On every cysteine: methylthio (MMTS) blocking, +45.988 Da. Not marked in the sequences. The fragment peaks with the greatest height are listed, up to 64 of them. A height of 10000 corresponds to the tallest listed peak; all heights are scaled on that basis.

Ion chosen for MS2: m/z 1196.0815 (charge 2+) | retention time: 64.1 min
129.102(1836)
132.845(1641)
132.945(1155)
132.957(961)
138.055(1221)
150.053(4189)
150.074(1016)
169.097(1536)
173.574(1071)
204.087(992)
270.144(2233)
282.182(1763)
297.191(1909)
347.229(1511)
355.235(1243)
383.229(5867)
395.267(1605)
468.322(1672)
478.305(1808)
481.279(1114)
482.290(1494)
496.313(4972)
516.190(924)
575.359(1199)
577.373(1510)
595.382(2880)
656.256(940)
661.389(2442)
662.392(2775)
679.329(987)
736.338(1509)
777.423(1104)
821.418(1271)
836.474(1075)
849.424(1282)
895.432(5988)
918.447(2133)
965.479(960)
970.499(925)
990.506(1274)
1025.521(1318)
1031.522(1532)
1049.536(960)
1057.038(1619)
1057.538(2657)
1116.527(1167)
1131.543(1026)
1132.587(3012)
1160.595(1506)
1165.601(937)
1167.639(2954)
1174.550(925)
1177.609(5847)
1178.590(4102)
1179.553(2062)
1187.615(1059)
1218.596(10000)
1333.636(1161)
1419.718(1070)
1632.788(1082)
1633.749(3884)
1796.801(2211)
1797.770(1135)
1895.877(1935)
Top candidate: TPALIVYGDQDPMGSSSFQHLK
Certainty: 90%
Modifications: none
Calculated mass: 2390.1576 Da
Mass error: -3.8 ppm
Share of listed intensity explained: 38%
Protein's organism: Mus musculus
Observed mass: 2390.148 Da
Order not fixed by the main ion series: T1-A3, G8-Q10, P12-M13, G14-S16, S17-K22
Fragment matches:
129.102	y1-H2O
270.144	b3
282.182	PAL internal
355.235	a4
383.229	b4
395.267	PALI internal
468.322	a5
478.305	b5-H2O
496.313	b5
577.373	b6-H2O
595.382	b6
990.506	y9
1218.596	y11
1333.636	y12
1632.788	b16
1633.749	y15
1796.801	y16
1895.877	y17

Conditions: Sample source (organism): Mus musculus. Sample conditions: material: lacrimal gland; strain: BALB/c; health: healthy control; time: 38 weeks of age; extract: urea lysate, S-Trap tryptic digest. The sample was digested using trypsin. Spectra were acquired by HCD fragmentation; the instrument was Orbitrap Fusion ETD.